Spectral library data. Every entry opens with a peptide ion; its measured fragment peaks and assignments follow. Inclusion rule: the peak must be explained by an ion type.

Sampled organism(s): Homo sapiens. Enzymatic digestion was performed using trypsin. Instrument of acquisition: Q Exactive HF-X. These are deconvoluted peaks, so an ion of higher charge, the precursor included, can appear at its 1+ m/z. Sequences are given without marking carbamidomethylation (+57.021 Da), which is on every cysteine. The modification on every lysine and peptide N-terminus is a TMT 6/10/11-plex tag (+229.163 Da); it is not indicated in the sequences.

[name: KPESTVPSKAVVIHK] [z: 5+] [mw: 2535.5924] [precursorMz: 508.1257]
102.055|9.9 (immonium E)
110.072|73.7 (immonium H)
230.171|71.3 (cleaved tag)
376.277|96.8 (y1)
513.336|100.0 (y2)
542.351|19.3 (int(PSK))
559.435|17.8 (a1)
587.430|19.1 (b1)
613.389|25.9 (int(PSKA))
626.420|23.8 (y3)
712.457|10.3 (int(PSKAV))
725.489|6.8 (y4)
811.526|8.1 (int(PSKAVV))
813.526|14.8 (b3)
882.546|5.3 (b4-H2O)
900.557|12.3 (b4)
973.610|32.7 (a5)
983.594|17.5 (b5-H2O)
1001.606|65.1 (b5)
1072.679|21.0 (a6)
1100.674|46.0 (b6)
1436.938|16.4 (y9)
1614.027|4.4 (a9)
1642.018|36.5 (b9)
1685.062|19.3 (a10)
1713.056|95.1 (b10)
1784.127|25.7 (a11)
1812.125|75.4 (b11)
1911.194|30.4 (b12)
$$$$
Match confidence: high